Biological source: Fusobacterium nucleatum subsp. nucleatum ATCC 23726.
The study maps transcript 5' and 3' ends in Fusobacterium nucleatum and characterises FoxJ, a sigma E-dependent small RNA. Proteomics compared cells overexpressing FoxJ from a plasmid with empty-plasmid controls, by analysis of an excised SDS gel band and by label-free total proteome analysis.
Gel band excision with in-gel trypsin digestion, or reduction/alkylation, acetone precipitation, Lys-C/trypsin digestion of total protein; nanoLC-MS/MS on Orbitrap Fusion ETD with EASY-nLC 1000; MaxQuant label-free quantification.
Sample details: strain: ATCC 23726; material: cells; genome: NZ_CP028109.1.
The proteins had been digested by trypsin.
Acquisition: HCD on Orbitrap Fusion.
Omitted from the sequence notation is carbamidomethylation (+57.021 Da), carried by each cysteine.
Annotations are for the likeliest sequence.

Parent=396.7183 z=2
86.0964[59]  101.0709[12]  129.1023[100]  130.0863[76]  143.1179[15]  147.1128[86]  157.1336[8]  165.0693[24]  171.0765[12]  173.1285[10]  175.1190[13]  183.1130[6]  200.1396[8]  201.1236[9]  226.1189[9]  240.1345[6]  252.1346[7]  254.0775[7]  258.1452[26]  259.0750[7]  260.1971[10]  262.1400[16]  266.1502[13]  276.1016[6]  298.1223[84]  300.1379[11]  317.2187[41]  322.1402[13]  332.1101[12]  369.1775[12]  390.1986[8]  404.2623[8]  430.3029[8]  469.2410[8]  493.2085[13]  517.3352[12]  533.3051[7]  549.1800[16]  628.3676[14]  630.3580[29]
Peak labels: 147.1128 = y1 +K, 260.1971 = y2 +I, 317.2187 = y3 +G, 430.3029 = y4 +I, 517.3352 = y5 +S, 276.1016 = b2 +M[Oxidation]Q, 129.1023 = y1-H2O, 130.0863 = y1-NH3, 628.3676 = y6-NH3, 259.0750 = b2-NH3, 469.2410 = b5-CH4SO, 240.1345 = internal-SIG-H2O, 258.1452 = internal-SIG, 86.0964 = L/I immonium, 101.0709 = Q immonium
Peptide call: M[Oxidation]QSIGIK
Certainty: 99%
Modifications: oxidation on M1
Calculated mass: 791.4211 Da
Bond coverage: 5 of 6
Protein's organism: Fusobacterium nucleatum
Measured neutral mass: 791.422 Da
Stretches of unproven order: M1-Q2